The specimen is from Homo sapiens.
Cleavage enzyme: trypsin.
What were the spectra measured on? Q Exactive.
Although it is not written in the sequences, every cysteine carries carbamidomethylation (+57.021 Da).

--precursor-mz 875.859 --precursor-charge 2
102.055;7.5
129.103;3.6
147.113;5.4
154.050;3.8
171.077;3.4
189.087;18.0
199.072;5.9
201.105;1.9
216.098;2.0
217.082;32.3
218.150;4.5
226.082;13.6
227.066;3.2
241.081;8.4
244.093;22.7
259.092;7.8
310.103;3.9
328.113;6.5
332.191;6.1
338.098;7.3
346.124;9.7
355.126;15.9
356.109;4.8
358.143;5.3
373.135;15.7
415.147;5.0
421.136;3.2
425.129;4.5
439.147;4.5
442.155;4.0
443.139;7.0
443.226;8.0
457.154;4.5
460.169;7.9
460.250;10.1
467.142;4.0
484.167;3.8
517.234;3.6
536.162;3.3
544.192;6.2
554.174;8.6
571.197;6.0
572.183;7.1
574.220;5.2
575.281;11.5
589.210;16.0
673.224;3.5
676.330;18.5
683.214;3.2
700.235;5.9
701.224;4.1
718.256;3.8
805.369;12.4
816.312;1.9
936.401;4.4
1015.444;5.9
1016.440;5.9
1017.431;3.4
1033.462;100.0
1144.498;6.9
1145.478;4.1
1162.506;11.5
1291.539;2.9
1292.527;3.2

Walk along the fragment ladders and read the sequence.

Since the precursor at m/z 875.859 has charge 2+, its neutral mass is 1749.703 Da.

y series from the C-terminal end, starting value H2O + H+ (19.018):
y1 147.113: +128.095 = K
y2 218.150: +71.037 = A
y3 332.191: +114.041 = N
y4 460.250: +128.059 = Q
y5 575.281: +115.031 = D
y6 676.330: +101.049 = T
y7 805.369: +129.039 = E
y8 936.401: +131.032 = M
y9 1033.462: +97.061 = P
y10 1162.506: +129.044 = E
y11 1291.539: +129.033 = E
The whole peptide (MH+) lies 459.17 above the last y ion, matching residues left unassigned

Reading the b ions from the N-terminus, with a proton (1.007) as the start:
b2 217.082: +216.075 = a gap consistent with D + T, or E + S
b3 346.124: +129.042 = E
b4 460.169: +114.045 = N
b5 589.210: +129.041 = E
b6 718.256: +129.046 = E

From these steps alone: <gap 216.075>ENEEPMETDQNAK.

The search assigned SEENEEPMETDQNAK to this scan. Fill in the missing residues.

- SE: calculated 216.075, observed 216.075
Its calculated mass is 1749.700 Da, and the precursor gives 1749.703.

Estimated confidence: 0.99
Fragment matches: 147.113 y1 | 218.150 y2 | 332.191 y3 | 460.250 y4 | 575.281 y5 | 676.330 y6 | 805.369 y7 | 936.401 y8 | 1033.462 y9 | 517.234 y9^2+ | 1162.506 y10 | 1291.539 y11 | 217.082 b2 | 346.124 b3 | 460.169 b4 | 589.210 b5 | 718.256 b6 | 129.103 y1-H2O | 443.226 y4-NH3 | 1015.444 y9-H2O | 1016.440 y9-NH3 | 1144.498 y10-H2O | 1145.478 y10-NH3 | 199.072 b2-H2O | 328.113 b3-H2O | 442.155 b4-H2O | 443.139 b4-NH3 | 571.197 b5-H2O | 572.183 b5-NH3 | 700.235 b6-H2O | 701.224 b6-NH3 | 189.087 a2 | 216.098 internal EN-CO | 226.082 internal EN-H2O | 241.081 internal EE-H2O | 244.093 internal EN | 259.092 internal EE | 355.126 internal EEN-H2O | 358.143 internal EPM | 373.135 internal EEN | 574.220 internal PMETD | 102.055 immonium E